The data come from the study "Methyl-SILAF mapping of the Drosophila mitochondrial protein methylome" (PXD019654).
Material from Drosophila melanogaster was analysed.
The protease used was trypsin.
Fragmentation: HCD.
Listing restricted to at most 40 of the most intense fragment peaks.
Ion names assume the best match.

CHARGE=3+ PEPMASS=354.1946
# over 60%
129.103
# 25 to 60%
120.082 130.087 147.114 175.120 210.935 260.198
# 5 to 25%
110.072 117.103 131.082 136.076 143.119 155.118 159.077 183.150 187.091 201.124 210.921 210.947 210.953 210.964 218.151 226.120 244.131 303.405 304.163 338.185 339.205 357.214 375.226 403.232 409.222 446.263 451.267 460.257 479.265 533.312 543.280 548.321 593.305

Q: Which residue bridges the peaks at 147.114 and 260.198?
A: The gap equals 113.084 and corresponds to leucine or isoleucine (L/I), which has a residue mass of 113.084.

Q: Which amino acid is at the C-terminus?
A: That is lysine (K).

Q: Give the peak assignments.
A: 129.10 -> y1-H2O, 147.11 -> y1, 260.20 -> y2, 130.09 -> y1-NH3, 226.12 -> b2-H2O, 446.26 -> y4, 357.21 -> b3, 409.22 -> y8(2+), 375.23 -> y3, 244.13 -> b2, 339.21 -> b3-H2O, 543.28 -> y5-NH3

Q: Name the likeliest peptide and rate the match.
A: {"DKLSGNADLK": 0.99}

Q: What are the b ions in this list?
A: b2 and b3.